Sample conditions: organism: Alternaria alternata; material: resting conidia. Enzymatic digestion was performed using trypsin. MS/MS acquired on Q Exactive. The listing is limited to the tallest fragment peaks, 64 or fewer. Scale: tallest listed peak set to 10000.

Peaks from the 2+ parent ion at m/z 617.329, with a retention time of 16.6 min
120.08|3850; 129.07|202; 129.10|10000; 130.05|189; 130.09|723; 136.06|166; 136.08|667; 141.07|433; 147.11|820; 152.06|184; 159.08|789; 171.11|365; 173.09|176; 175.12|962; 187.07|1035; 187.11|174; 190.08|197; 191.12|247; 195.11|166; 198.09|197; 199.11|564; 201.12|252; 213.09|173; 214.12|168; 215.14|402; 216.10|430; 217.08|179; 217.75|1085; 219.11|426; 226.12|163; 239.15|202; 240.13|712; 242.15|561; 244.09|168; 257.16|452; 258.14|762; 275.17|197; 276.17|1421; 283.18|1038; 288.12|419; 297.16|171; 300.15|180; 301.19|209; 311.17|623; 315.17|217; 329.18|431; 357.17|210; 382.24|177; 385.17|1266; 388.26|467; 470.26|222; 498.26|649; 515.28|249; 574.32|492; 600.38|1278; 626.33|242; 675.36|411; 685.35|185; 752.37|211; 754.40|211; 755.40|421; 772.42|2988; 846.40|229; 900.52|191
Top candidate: GEFKPTGELQK
Assignment confidence: high, 99%
PTMs: none
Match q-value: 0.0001
Precursor neutral mass: 1232.643 Da
Residues whose order the peaks leave open: G1-E2, G7-E8
Peak labels: 120.08 (imm F), 129.10 (y1-H2O), 130.09 (y1-NH3), 147.11 (y1), 159.08 (a2), 187.07 (b2), 257.16 (y2-H2O), 258.14 (y2-NH3), 275.17 (y2), 288.12 (internal TGE), 300.15 (internal GEL), 329.18 (y6-H2O^2+), 385.17 (internal PTGE), 388.26 (y3), 498.26 (internal PTGEL), 574.32 (y5), 675.36 (y6), 754.40 (y7-H2O), 755.40 (y7-NH3), 772.42 (y7), 846.40 (b8), 900.52 (y8)